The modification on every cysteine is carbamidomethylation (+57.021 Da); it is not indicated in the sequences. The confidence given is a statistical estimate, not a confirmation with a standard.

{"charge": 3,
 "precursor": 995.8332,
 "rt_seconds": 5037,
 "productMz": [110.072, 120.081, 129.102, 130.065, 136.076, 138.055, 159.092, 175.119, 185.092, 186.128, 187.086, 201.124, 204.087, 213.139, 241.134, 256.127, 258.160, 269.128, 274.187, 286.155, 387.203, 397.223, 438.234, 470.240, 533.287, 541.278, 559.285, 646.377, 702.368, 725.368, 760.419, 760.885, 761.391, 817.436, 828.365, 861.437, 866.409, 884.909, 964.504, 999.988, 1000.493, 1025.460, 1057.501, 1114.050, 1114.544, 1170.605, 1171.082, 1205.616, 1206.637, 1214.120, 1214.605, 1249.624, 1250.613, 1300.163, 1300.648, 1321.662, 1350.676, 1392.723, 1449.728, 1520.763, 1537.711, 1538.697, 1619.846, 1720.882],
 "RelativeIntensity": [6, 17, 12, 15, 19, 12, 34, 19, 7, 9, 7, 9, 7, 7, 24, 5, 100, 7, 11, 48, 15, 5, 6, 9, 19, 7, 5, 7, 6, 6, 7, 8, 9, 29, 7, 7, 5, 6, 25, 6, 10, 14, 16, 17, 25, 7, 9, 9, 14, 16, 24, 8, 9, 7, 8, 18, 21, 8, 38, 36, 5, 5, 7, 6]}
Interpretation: WVTTASLLDYDTVAGADKFGN[Deamidated]ICVVRL
Confidence: 0.90
Mods: deamidation on N21 | Calculated monoisotopic mass: 2984.4954 Da | Explained intensity: 59% | Measured neutral mass: 2984.478 Da
Explained peaks: 120.081 = immonium F, 136.076 = immonium Y, 159.092 = immonium W, 201.124 = internal VT, 258.160 = a2+, 286.155 = b2+, 387.203 = b3+, 470.240 = b4-H2O+, 541.278 = b5-H2O+, 559.285 = b5+, 646.377 = y5+, 725.368 = y13++, 760.885 = y14++, 761.391 = y14++ isotope, 999.988 = y18++, 1000.493 = y18++ isotope, 1057.501 = y19++, 1114.050 = b21++, 1114.544 = b21++ isotope, 1170.605 = y21++, 1205.616 = y22-NH3++, 1214.120 = y22++, 1249.624 = y23++, 1250.613 = b23++, 1300.163 = y24++, 1350.676 = y25++, 1392.723 = y12+, 1449.728 = y13+, 1520.763 = y14+, 1619.846 = y15+, 1720.882 = y16+

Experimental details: Sample: Homo sapiens. The peptide ions were fragmented by HCD.